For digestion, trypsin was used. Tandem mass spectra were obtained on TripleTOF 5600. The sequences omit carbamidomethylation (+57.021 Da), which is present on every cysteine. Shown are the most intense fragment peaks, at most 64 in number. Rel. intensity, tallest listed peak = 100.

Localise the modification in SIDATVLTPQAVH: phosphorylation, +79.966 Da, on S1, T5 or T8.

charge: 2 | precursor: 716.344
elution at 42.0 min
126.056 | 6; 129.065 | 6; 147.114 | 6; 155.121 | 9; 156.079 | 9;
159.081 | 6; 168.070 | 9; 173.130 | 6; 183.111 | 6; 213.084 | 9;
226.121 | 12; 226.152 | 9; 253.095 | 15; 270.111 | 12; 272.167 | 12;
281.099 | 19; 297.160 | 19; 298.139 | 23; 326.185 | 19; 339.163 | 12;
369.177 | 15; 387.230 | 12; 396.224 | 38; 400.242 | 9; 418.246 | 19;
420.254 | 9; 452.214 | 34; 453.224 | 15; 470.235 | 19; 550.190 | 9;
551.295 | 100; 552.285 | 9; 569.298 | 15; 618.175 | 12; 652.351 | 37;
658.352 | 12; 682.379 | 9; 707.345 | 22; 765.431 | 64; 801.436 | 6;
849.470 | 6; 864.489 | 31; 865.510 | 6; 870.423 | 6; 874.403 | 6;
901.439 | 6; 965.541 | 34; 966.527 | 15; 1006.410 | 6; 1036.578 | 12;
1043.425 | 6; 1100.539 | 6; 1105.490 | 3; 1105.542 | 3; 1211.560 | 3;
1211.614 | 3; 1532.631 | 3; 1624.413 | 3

The site of modification is S1; the peptide is S(ph)IDATVLTPQAVH. y9 at 965.541 and y10 at 1036.578: consistent with S1, not with T5. It is S1, and not T8, that fits y6 at 652.351, y7 at 765.431 and y9 at 965.541.

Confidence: fairly high
Marked peaks: y5 = 551.295; y7 = 765.431; int PQAV = 396.224; y6 = 652.351; y9 = 965.541; y8 = 864.489; b3-H3PO4 = 298.139; prec-H2O++ = 707.345; y3 = 326.185; a2 = 253.095; b4-H3PO4 = 369.177; b6-H3PO4 = 569.298; int PQ = 226.121; y10 = 1036.578; y1 = 156.079; b5-H2O = 550.190; b7-H3PO4 = 682.379; b2-H3PO4 = 183.111